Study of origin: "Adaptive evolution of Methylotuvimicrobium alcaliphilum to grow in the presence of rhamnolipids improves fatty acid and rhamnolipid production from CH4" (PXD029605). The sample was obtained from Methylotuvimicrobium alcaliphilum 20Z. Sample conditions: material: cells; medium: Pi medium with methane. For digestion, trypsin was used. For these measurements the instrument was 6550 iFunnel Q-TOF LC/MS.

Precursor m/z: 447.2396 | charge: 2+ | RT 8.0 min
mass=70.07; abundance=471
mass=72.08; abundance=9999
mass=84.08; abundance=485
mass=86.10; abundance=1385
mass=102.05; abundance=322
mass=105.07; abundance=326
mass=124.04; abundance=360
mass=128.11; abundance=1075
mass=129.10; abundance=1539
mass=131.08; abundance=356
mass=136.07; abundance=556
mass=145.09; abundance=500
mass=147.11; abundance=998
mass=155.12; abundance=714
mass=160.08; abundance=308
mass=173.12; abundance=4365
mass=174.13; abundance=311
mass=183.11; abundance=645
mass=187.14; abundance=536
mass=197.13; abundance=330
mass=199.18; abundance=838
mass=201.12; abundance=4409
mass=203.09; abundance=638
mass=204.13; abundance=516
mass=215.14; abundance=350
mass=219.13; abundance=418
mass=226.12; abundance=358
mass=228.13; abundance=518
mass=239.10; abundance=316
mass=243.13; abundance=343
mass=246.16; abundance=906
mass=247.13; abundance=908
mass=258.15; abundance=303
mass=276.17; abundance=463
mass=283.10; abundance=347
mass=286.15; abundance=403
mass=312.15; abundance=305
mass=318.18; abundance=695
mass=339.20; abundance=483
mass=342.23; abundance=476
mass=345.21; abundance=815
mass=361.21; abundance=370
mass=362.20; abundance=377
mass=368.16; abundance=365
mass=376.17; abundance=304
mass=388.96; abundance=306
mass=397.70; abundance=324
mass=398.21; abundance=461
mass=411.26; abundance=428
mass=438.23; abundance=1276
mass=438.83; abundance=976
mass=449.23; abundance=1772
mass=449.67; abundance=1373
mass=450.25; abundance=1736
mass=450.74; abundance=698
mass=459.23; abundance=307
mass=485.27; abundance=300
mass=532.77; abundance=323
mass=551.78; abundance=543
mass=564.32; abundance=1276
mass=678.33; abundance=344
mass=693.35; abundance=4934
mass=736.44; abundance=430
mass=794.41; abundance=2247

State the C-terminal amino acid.
It is lysine (K).

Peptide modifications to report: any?
Modifications to report: none.

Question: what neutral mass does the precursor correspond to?
From (m/z − 1.00728) × 2 we get 892.465 Da.

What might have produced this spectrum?
1. VTEGNFVK | fairly confident

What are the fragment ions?
147.11 → y1
564.32 → y5
693.35 → y6
794.41 → y7
201.12 → b2
129.10 → y1-H2O
183.11 → b2-H2O
312.15 → b3-H2O
438.23 → prec-H2O++
72.08 → imm(V)
84.08 → imm(K-NH3)
102.05 → imm(E)